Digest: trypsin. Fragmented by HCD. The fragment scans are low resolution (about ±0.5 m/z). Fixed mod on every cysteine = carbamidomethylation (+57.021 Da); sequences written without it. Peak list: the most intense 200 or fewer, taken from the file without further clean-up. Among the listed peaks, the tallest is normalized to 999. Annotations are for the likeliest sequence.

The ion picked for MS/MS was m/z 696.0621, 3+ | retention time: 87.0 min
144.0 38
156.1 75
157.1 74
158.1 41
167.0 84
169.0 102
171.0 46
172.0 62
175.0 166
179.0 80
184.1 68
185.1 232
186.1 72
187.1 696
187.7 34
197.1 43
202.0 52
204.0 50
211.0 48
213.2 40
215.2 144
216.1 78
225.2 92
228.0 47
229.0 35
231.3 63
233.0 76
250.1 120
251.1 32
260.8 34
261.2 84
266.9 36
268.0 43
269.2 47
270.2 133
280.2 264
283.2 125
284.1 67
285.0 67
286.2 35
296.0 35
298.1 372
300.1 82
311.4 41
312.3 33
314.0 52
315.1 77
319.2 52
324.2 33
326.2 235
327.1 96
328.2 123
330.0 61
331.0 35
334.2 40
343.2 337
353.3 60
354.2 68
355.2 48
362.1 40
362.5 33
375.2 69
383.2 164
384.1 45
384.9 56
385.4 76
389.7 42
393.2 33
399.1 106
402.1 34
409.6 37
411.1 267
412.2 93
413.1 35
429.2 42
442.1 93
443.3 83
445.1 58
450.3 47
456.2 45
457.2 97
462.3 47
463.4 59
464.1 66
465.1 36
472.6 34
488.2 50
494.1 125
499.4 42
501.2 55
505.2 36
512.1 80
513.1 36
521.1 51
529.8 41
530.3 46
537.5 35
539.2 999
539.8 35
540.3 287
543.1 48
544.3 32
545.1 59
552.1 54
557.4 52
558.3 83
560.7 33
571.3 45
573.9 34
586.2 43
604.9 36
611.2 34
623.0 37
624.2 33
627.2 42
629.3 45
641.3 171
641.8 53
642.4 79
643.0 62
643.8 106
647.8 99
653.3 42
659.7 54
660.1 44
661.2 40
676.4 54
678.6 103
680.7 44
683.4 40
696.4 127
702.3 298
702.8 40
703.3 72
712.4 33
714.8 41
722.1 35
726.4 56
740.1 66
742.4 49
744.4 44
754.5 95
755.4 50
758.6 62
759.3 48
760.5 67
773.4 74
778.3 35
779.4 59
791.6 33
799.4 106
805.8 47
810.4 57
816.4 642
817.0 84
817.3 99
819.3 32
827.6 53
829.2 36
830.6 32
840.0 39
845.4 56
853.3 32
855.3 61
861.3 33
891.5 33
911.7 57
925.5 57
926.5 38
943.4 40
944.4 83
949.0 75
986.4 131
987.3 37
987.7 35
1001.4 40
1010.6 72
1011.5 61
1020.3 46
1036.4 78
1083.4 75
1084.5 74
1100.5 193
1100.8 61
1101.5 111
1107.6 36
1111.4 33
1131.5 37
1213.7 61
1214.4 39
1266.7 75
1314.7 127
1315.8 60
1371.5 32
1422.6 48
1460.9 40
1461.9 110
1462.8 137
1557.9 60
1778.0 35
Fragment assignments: y1 175.0 | y3 343.2 | y4 442.1 | y5 539.2 | y5^2+ 270.2 | y6 702.3 | y7 816.4 | y12 1314.7 | y13 1461.9 | b2 215.2 | b4 399.1 | b5 512.1 | y3-NH3 326.2 | y7-NH3 799.4 | b2-H2O 197.1 | b7-H2O 754.5 | a2 187.1 | y9 or b9 986.4 | y10 or b10 1100.5 | b5 iso1 513.1 | b7-H2O iso1 755.4 | y12 iso1 1315.8
Top hit: TLPSIIFTINGINYPVPAR
Estimated confidence: 98%
Formula: C98H156N24O26
Calculated mass: 2085.1623 Da
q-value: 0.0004